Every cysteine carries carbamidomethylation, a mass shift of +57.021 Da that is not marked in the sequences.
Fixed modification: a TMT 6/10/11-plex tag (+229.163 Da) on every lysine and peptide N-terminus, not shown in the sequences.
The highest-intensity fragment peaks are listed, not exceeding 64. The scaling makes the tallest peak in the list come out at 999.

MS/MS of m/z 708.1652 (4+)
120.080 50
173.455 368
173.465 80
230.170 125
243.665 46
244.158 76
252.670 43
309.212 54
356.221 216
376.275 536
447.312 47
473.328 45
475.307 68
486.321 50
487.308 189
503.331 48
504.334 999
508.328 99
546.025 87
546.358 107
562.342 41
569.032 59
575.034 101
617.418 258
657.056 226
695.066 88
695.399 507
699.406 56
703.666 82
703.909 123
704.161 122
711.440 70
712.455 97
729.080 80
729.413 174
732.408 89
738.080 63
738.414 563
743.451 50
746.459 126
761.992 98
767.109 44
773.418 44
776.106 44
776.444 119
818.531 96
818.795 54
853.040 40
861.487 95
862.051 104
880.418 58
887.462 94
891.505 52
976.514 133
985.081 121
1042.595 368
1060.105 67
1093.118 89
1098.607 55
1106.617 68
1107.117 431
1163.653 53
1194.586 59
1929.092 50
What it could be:
- RLPDLIKEVLSMDDEIQK 0.99
Chemical formula: C117[13C]12H220N27[15N]3O37S
Calculated mass: 2828.6290 Da
Share of listed intensity explained: 78%
Bond coverage: 11 of 17
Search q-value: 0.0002
Peaks accounted for:
230.17 → whole tag
244.16 → y2-17^2
252.67 → y2^2
309.21 → y3^2
356.22 → b4^2
376.28 → y1
475.31 → b8^3
486.32 → y2-18
487.31 → y2-17
504.33 → y2
508.33 → b9^3
546.03 → b10^3
546.36 → b10^3 M+1
575.03 → b11^3
617.42 → y3
657.06 → b13^3
695.40 → b14^3
703.67 → prec-18^4
703.91 → prec-17^4
704.16 → prec-17^4 M+1
711.44 → b4
712.46 → b8^2
738.41 → b15^3
746.46 → y4
761.99 → b9^2
776.11 → b16^3
776.44 → b16^3 M+1
818.53 → b10^2
818.80 → b17^3
853.04 → b11-18^2
861.49 → y5
862.05 → b11^2
976.51 → y6
985.08 → b13^2
1042.60 → b14^2
1060.11 → y14^2
1098.61 → b15-17^2
1107.12 → b15^2
1163.65 → b16^2
1194.59 → y8

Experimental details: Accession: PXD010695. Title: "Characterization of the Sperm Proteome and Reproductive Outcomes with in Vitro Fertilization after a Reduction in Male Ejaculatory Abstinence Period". Species sampled: Homo sapiens. Sample conditions: material: sperm from semen; clinical group: normal. Proteins were digested with trypsin. Instrument: Orbitrap Fusion; fragmentation: HCD.